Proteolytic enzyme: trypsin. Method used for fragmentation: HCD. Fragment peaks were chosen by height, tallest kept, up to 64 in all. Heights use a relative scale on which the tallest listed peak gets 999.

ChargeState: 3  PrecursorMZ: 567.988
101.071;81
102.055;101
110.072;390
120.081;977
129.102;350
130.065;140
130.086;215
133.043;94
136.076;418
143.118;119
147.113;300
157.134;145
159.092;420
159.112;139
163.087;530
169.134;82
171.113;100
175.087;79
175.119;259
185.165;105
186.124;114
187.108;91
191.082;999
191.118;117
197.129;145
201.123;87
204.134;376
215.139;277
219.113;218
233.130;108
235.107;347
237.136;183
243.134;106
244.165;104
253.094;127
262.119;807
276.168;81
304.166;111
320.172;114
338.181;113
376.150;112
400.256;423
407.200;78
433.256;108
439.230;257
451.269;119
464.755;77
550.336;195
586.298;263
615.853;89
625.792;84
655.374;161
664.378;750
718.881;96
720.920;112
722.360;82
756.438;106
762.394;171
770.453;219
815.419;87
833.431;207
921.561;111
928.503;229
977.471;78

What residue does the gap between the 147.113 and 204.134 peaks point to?
That is a gap of 57.021, so it matches glycine (G) (residue mass 57.021).

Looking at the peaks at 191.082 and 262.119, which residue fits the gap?
Between the peaks lies a gap of 71.037, matching alanine (A), for which the residue mass is 71.037.

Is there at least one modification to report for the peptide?
Yes, modified as follows: carbamylation on the N-terminus.

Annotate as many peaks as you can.
imm. H 110.07; imm. F 120.08; y1-H2O 129.10; y1-NH3 130.09; internal LG-CO 143.12; y1 147.11; a1 163.09; internal PV-CO 169.13; internal LG 171.11; y2-H2O 186.12; y2-NH3 187.11; b1 191.08; internal PV 197.13; y2 204.13; internal TL 215.14; b2 262.12; y4 400.26; b11-H2O(2+) 586.30; y12(2+) 615.85; y13-H2O(2+) 655.37; y13(2+) 664.38; y14(2+) 720.92; y15(2+) 756.44; y9 921.56

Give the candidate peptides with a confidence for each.
(+43.01)-FALPTAHHTLGLPVGK (0.99)

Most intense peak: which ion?
The peak at m/z 191.082 is the ion b1, which here means the first residue (F), charge 1+.

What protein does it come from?
NADH-cytochrome b5 reductase 1 (CYB5R1, Q9UHQ9), residues 66 to 81.

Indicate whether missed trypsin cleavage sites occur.
No, none.